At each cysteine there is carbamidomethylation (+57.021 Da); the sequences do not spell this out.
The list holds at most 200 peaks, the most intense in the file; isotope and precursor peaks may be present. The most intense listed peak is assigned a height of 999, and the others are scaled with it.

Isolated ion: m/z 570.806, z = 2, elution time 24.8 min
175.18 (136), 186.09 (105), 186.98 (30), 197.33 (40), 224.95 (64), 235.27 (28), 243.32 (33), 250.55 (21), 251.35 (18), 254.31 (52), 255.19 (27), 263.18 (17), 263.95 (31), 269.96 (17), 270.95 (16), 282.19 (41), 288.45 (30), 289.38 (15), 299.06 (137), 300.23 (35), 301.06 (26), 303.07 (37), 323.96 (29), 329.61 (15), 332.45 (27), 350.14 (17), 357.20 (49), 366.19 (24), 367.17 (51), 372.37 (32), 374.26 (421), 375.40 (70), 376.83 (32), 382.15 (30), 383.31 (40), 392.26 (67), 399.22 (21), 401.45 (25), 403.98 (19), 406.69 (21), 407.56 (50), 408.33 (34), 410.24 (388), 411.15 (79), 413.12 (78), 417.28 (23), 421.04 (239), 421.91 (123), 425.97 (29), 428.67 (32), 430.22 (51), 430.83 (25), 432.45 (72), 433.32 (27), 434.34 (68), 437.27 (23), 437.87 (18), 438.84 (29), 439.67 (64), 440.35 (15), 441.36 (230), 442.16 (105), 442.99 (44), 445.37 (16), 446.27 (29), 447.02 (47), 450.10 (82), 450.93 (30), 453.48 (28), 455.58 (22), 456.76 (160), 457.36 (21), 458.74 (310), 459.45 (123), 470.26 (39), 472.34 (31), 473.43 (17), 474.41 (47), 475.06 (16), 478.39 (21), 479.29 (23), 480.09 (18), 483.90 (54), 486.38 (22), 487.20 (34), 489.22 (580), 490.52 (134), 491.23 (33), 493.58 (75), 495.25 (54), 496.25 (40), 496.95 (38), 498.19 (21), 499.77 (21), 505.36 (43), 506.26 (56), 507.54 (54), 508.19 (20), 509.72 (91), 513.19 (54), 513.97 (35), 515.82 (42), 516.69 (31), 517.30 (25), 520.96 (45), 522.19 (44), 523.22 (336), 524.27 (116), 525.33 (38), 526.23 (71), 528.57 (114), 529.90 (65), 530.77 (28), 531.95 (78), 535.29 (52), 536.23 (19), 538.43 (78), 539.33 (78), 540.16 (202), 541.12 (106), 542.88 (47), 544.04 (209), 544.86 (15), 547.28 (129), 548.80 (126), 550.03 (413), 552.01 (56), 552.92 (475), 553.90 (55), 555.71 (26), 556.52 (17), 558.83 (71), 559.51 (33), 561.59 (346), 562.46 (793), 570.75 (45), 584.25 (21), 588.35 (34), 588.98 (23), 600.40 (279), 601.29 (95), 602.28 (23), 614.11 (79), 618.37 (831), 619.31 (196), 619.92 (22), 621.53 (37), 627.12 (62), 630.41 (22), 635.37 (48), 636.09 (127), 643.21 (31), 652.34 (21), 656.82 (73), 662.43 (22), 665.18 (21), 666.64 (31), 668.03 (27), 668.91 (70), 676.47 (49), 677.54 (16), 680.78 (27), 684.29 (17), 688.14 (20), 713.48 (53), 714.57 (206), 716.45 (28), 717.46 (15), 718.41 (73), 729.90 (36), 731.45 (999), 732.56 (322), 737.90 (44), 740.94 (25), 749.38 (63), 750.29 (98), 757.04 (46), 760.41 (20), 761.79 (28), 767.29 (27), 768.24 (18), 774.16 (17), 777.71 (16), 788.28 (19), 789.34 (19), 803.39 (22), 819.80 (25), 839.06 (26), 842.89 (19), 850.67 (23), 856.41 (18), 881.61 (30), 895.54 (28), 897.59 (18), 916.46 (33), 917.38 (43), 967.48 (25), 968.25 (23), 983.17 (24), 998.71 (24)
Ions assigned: 175.18 -> y1, 374.26 -> y3, 489.22 -> y4, 618.37 -> y5, 731.45 -> y6, 458.74 -> y8++, 282.19 -> b3, 410.24 -> b4, 523.22 -> b5, 652.34 -> b6, 600.40 -> y5-H2O, 392.26 -> b4-H2O, 635.37 -> b6-NH3, 749.38 -> b7-H2O, 750.29 -> b7-NH3, 561.59 -> precursor-H2O++, 375.40 -> y3 13C, 411.15 -> b4 13C, 524.27 -> b5 13C, 619.31 -> y5 13C, 732.56 -> y6 13C
Best hit: [Gln->pyro-Glu]-QIGQLEDAKR
Posterior probability: 99%
Runners-up: none found
Elemental formula: C48H81N15O17; Theoretical neutral mass: 1139.5935 Da; Intensity explained: 37%; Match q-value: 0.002; Protein's organism: Trypanosoma brucei; Precursor neutral mass: 1139.597 Da; Order taken from the database: Q1-I2, A8-K9

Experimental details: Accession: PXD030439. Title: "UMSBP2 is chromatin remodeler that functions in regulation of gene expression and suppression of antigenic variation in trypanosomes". Sample source (organism): Trypanosoma brucei. The sample: material: cell lysate; treatment: affinity pull-down with TbUMSBP2 bait; extract: high-salt eluate, SDS-PAGE gel band, tryptic digest. Digestion protease: trypsin. Mass spectrometer: LTQ Orbitrap. Fragmentation method: CID. Fragment masses are of low resolution, good to about 0.5 m/z.